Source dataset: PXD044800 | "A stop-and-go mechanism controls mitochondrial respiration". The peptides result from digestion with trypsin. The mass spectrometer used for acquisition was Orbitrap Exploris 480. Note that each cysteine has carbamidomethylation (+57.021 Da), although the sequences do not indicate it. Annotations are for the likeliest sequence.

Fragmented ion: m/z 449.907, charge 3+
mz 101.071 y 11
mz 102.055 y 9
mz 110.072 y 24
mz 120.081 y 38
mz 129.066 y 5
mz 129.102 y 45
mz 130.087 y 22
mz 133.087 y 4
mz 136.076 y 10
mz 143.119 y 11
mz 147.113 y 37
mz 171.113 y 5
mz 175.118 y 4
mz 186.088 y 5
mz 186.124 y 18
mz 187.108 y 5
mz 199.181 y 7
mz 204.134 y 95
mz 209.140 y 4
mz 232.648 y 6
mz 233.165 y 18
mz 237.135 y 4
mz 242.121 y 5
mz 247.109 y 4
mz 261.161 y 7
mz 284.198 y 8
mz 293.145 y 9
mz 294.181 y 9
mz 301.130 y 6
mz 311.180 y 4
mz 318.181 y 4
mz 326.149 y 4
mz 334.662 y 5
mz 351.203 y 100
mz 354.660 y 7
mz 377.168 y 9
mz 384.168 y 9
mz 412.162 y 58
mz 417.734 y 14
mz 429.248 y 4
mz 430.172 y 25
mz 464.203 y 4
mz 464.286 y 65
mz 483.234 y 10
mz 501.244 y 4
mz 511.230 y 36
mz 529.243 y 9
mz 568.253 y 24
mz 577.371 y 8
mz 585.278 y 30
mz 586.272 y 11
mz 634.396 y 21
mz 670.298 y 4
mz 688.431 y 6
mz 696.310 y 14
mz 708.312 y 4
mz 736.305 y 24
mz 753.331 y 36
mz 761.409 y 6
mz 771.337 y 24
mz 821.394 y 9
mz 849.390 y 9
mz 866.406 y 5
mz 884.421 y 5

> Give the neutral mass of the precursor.
That works out to 1346.699 Da: (m/z − 1.00728) × 3.

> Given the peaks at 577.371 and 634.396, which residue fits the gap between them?
The spacing comes out at 57.025. That corresponds to glycine (G), residue mass 57.021.

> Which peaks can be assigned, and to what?
147.113	y1 +K
204.134	y2 +G
351.203	y3 +F
464.286	y4 +L
232.648	y4++
577.371	y5 +L
634.396	y6 +G
430.172	b3 +EYH
529.243	b4 +V
771.337	b7 +GQG
884.421	b8 +L
129.102	y1-H2O
130.087	y1-NH3
186.124	y2-H2O
187.108	y2-NH3
412.162	b3-H2O
511.230	b4-H2O
568.253	b5-H2O
696.310	b6-H2O
753.331	b7-H2O
377.168	b7-H2O++
866.406	b8-H2O
102.055	a1
501.244	a4
143.119	internal-GL-CO
171.113	internal-GL
186.088	internal-GQ
209.140	internal-HV-CO
233.165	internal-LF-CO
237.135	internal-HV
261.161	internal-LF
284.198	internal-GLL
301.130	internal-YH
318.181	internal-LFG
101.071	imm Q
110.072	imm H
120.081	imm F
136.076	imm Y

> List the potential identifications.
EYHVGQGLLFGK - high, 99%

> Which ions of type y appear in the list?
y1, y2, y3, y4, y5 and y6.

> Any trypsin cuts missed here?
None.

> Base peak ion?
Assignment for m/z 351.203: y3, i.e. the last 3 residues (FGK), charge 1+.

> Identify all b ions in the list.
b3, b4, b7 and b8.